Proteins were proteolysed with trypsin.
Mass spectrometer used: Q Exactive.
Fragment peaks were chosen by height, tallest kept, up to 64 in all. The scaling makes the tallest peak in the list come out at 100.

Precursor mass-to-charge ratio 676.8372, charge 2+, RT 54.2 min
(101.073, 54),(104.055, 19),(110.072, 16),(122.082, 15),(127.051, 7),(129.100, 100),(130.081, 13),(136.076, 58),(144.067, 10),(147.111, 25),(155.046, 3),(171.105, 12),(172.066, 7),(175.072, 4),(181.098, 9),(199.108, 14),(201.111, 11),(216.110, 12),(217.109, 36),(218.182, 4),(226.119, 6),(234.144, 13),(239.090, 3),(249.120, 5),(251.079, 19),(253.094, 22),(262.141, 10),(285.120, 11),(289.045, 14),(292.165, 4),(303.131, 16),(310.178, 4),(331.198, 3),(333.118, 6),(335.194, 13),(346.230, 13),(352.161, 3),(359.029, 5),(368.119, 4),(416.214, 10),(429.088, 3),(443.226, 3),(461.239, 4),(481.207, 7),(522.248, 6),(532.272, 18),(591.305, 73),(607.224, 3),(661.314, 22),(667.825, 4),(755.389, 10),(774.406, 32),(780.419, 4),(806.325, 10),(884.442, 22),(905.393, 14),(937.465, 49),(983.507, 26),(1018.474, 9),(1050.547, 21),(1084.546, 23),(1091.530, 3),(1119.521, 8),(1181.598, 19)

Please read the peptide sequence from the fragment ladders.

The precursor ion (m/z 676.8372, charge 2+) has a neutral mass of 1351.660 Da.

y ladder, read from the C-terminal end, beginning with water plus a proton (19.018):
y1 147.111: +128.093 = K
y? 461.239: +314.128 = tentatively Q + W, order unknown
y? 532.272: +71.033 = A
y? 661.314: +129.042 = E
y? 774.406: +113.092 = L/I
y? 937.465: +163.059 = Y
y? 1050.547: +113.082 = L/I
How far from the last y ion to MH+? 302.12 = a gap, not read here

The b series is read from the N-terminus and starts from a proton (1.007):
b2 175.072: +174.065 = tentatively A + C, or S + S, order unknown
b3 303.131: +128.059 = Q
b4 416.214: +113.083 = L/I

The steps fix <174.065>QLYLEA<314.128>K, where a mass stands for residues that they leave open. I and L are not distinguished.

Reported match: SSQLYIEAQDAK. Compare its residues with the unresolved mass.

SS weighs 174.064, for the gap of 174.065.
QDA weighs 314.123, for the gap of 314.128.
Its calculated mass is 1351.662 Da, and the precursor gives 1351.660.

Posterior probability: 98%
Peak identities: 136.076 = imm Y; 147.111 = y1; 175.072 = b2; 285.120 = b3-18; 303.131 = b3; 416.214 = b4; 443.226 = y4-18; 461.239 = y4; 532.272 = y5; 661.314 = y6; 667.825 = precursor-18^2; 774.406 = y7; 937.465 = y8; 1050.547 = y9